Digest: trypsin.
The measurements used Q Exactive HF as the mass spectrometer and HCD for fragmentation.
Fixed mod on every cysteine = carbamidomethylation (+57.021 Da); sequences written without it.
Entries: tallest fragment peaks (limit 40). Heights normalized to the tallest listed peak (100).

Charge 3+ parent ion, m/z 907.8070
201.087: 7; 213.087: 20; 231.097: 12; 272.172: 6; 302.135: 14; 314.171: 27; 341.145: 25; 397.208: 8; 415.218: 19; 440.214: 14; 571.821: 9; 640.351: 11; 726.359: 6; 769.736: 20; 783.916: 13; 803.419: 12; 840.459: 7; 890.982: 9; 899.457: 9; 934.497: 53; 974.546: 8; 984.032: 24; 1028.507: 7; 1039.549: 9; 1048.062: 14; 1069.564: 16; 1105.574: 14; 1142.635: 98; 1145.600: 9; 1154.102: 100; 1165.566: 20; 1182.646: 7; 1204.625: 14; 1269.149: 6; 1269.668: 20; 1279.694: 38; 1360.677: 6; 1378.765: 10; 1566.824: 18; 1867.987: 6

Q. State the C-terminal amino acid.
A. Arginine (R)

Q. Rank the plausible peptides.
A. LAETPDQVSTLGMVHPASMQNLLLR - 99%

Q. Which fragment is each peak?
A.
m/z 201.087: int(AE)
m/z 213.087: int(PD)
m/z 231.097: int(ET)
m/z 302.135: int(AET)
m/z 314.171: b3
m/z 341.145: int(PDQ)
m/z 397.208: b4-H2O
m/z 415.218: b4
m/z 440.214: int(PDQV)
m/z 571.821: y10^2
m/z 640.351: y11^2
m/z 783.916: y14^2
m/z 803.419: y22^3
m/z 840.459: y15^2
m/z 890.982: y16^2
m/z 934.497: y17^2
m/z 974.546: y8
m/z 984.032: y18^2
m/z 1039.549: y19-NH3^2
m/z 1048.062: y19^2
m/z 1105.574: y20^2
m/z 1142.635: y10
m/z 1154.102: y21^2
m/z 1204.625: y22^2
m/z 1269.149: y23^2
m/z 1279.694: y11
m/z 1378.765: y12
m/z 1566.824: y14
m/z 1867.987: y17